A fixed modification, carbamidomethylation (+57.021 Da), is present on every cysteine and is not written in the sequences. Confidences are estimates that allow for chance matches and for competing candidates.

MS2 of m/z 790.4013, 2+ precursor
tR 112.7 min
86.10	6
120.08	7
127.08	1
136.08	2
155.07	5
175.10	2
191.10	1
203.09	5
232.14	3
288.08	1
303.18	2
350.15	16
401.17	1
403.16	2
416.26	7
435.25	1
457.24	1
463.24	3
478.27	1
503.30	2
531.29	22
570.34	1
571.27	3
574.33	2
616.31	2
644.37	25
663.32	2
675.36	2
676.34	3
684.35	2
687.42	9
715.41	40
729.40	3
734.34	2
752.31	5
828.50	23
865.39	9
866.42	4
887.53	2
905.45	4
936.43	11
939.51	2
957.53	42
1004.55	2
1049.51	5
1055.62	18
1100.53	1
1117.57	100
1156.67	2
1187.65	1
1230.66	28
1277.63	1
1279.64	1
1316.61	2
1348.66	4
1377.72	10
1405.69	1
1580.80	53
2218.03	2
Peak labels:
L/I immonium: 86.10
F immonium: 120.08
b2: 203.09
y2: 232.14
y3: 303.18
b3: 350.15
int. LCE: 403.16
y4: 416.26
a4: 435.25
b4: 463.24
y5: 531.29
y6: 644.37
y7: 715.41
b6: 752.31
y8: 828.50
b7: 865.39
b8: 936.43
y9-18: 939.51
y9: 957.53
b9: 1049.51
y10-17: 1100.53
y10: 1117.57
y11: 1230.66
b11: 1277.63
b12: 1348.66
y12: 1377.72
b13: 1405.69
Possible sequences: {"AMFLCELALDLAGR": 0.99}
Theoretical neutral mass: 1578.7898 Da
Error: -1.1 ppm
Intensity explained: 73%
Bonds covered: 12 of 13
Protein match: Ribosomal RNA large subunit methyltransferase E (rlmE, C3K267)
Taxon: Pseudomonas fluorescens
Order not fixed by the main ion series: A1-M2

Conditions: Species: Pseudomonas fluorescens. Conditions of this sample: material: cells; medium: BHI broth; time: 24 h growth; extract: whole-cell lysate, tryptic digest. The peptides result from digestion with trypsin. Spectrometer: TripleTOF 6600.